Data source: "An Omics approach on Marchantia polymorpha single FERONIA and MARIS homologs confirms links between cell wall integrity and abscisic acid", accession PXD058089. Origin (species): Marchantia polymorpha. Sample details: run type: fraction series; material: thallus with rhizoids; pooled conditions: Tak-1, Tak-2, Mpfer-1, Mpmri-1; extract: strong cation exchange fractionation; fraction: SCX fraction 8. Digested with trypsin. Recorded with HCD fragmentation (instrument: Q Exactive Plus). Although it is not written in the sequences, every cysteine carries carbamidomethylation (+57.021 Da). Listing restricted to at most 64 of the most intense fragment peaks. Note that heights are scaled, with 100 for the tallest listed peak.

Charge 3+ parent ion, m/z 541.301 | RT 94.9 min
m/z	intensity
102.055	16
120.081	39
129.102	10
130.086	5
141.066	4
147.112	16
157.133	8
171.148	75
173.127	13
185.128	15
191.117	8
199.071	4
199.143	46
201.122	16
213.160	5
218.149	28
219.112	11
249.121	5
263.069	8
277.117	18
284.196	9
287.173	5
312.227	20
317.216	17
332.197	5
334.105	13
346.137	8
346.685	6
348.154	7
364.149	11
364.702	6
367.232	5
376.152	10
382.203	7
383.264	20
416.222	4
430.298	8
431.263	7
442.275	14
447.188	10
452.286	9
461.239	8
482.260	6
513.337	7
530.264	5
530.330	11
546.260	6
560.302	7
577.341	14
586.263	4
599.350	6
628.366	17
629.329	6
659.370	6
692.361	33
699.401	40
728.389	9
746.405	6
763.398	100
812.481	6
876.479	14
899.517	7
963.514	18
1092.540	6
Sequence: VVLAFESIADM[Oxidation]LVAK
ID confidence: 0.99
Molecular formula: C74H124N16O22S; Theoretical neutral mass: 1620.8797 Da; Matched intensity: 87%; Order taken from the database: D10-M11
Peak identities: immonium E at 102.055, immonium F at 120.081, y1-H2O at 129.102, y1-NH3 at 130.086, y1 at 147.112, internal LA-CO at 157.133, a2 at 171.148, internal LA at 185.128, internal AF-CO at 191.117, b2 at 199.143, y2-NH3 at 201.122, internal VL at 213.160, y2 at 218.149, internal AF at 219.112, internal FE-CO at 249.121, internal DM[Oxidation] at 263.069, internal FE at 277.117, internal VLA at 284.196, b3 at 312.227, y3 at 317.216, internal LAF at 332.197, internal ADM[Oxidation] at 334.105, internal FES-H2O at 346.137, y6²⁺ at 346.685, internal AFE at 348.154, internal FES at 364.149, internal DM[Oxidation]L at 376.152, y7²⁺ at 382.203, b4 at 383.264, y4 at 430.298, internal VLAF at 431.263, internal IADM[Oxidation] at 447.188, internal LAFE at 461.239, y9²⁺ at 482.260, y5-CH4SO at 513.337, b5 at 530.330, y6-CH4SO at 628.366, b6 at 659.370, y6 at 692.361, y7-CH4SO at 699.401, b7-H2O at 728.389, b7 at 746.405, y7 at 763.398, y8-CH4SO at 812.481, y8 at 876.479, y9-CH4SO at 899.517, y9 at 963.514